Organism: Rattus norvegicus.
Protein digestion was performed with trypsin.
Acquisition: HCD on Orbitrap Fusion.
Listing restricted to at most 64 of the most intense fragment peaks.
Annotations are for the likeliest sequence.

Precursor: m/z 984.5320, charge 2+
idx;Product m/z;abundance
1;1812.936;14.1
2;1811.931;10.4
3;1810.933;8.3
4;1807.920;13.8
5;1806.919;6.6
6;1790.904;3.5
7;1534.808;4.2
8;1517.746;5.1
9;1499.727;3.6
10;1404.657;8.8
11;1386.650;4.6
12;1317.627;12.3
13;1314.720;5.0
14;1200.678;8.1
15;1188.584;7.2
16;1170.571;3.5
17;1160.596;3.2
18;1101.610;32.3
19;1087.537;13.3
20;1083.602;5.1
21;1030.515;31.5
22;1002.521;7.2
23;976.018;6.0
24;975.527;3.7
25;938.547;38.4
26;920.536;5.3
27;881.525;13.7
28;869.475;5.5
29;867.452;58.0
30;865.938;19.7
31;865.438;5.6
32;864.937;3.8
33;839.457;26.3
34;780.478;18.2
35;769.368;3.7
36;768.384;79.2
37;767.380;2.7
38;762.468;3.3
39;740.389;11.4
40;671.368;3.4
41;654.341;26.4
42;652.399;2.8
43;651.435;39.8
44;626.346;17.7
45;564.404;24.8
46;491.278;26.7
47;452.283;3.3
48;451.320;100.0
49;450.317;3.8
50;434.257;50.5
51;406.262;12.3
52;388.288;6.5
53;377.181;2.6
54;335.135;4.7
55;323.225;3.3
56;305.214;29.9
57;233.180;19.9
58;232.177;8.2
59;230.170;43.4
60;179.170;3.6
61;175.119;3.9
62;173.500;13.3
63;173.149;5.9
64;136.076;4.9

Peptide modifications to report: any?
Yes: a TMTpro tag on the N-terminus and a TMTpro tag on K12.

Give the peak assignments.
ion	m/z
y1 +K[TMTpro]	451.320
y2 +I	564.404
y3 +S	651.435
y4 +E	780.478
y5 +T	881.525
y6 +G	938.547
y7 +Y	1101.610
y8 +V	1200.678
y9 +N	1314.720
y11 +GY	1534.808
b1 +[TMTpro]-E	434.257
b2 +G	491.278
b3 +Y	654.341
b4 +N	768.384
b5 +V	867.452
b6 +Y	1030.515
b7 +G	1087.537
b8 +T	1188.584
b9 +E	1317.627
b10 +S	1404.657
b11 +I	1517.746
y4-H2O	762.468
y6-H2O	920.536
y7-H2O	1083.602
b8-H2O	1170.571
b10-H2O	1386.650
b11-H2O	1499.727
a1	406.262
a3	626.346
a4	740.389
a5	839.457
a6	1002.521
a8	1160.596
precursor-H2O++	975.527
precursor-NH3++	976.018
int GYN	335.135
int YNV	377.181
imm. Y	136.076
tag ion	305.214

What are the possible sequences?
[TMTpro]-EGYNVYGTESIK[TMTpro]
Match confidence: confident, 99%
Not ruled out: none close

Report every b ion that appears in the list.
b1, b2, b3, b4, b5, b6, b7, b8, b9, b10 and b11.

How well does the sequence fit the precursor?
Referenced to the computed m/z of 984.5321, the error is -0.1 ppm.

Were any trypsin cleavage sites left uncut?
There are none.